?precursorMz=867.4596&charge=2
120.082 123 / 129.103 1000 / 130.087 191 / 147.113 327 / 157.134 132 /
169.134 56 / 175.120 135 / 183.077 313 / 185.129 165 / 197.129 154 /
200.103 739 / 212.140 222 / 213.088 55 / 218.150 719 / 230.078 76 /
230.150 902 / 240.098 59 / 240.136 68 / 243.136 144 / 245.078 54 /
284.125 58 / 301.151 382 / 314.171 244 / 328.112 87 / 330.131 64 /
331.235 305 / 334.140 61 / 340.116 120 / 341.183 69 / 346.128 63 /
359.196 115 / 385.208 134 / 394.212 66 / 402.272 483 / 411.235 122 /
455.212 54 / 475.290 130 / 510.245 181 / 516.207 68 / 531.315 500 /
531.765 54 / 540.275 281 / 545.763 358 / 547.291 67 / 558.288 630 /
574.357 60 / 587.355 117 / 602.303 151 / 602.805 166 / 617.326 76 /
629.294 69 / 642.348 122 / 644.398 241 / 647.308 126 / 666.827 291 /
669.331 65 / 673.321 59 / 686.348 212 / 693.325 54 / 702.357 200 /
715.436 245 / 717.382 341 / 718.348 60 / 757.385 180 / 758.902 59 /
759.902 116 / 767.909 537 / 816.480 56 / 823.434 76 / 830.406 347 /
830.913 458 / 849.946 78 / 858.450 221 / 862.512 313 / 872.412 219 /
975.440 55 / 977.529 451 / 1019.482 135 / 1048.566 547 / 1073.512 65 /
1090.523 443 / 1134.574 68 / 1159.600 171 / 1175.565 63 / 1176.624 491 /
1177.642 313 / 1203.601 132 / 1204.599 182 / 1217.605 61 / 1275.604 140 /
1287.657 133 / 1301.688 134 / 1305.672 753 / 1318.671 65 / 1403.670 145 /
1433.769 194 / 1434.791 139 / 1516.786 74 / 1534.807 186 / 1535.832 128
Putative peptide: AQTKEQADFAIEALAK
Confidence: tentative
Other contenders: AQTKEQADFALEALAK, tentative
Leucine and isoleucine cannot be told apart here.
What each peak is under the best match: 129.103 is y(1)-H2O, 230.150 is internal TK, 1305.672 is y(12), 200.103 is b(2), 218.150 is y(2), 558.288 is b(5), 1048.566 is y(10), 767.909 is y(14) 2+, 531.315 is y(5), 1176.624 is y(11), 402.272 is y(4), 977.529 is y(9), 1090.523 is b(10), 301.151 is b(3), 545.763 is b(10) 2+, 717.382 is y(13) 2+, 147.113 is y(1), 183.077 is b(2)-NH3, 862.512 is y(8), 331.235 is y(3), 666.827 is b(12) 2+, 540.275 is b(5)-H2O, 715.436 is y(7), 314.171 is internal AIE, 644.398 is y(6), 212.140 is internal TK-H2O, 858.450 is precursor-H2O 2+, 872.412 is b(8), 686.348 is b(6), 1433.769 is y(13), 130.087 is y(1)-NH3, 1534.807 is y(14), 1204.599 is b(11) iso1, 510.245 is b(9) 2+, 757.385 is b(7), 1159.600 is y(11)-NH3, 602.805 is b(11) 2+ iso1, 185.129 is internal AI, 602.303 is b(11) 2+, 1403.670 is b(13), 243.136 is internal IE, 1019.482 is b(9), 385.208 is internal AIEA, 1287.657 is y(12)-H2O, 157.134 is internal AI-CO, 1203.601 is b(11), 120.082 is immonium F, 411.235 is b(4)-H2O, 359.196 is internal TKE, 823.434 is y(15)-NH3 2+, 341.183 is internal TKE-H2O, 334.140 is internal ADF, 758.902 is y(14)-H2O 2+, 284.125 is b(3)-NH3

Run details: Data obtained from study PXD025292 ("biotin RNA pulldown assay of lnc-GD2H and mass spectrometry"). The sample under study is from Mus musculus. Recorded for this sample: strain: C2C12; material: myoblast cell protein extract; treatment: biotinylated lnc-GD2H RNA pulldown; extract: streptavidin RNA pulldown, excised gel band. The protease used was trypsin. Measured on Q Exactive.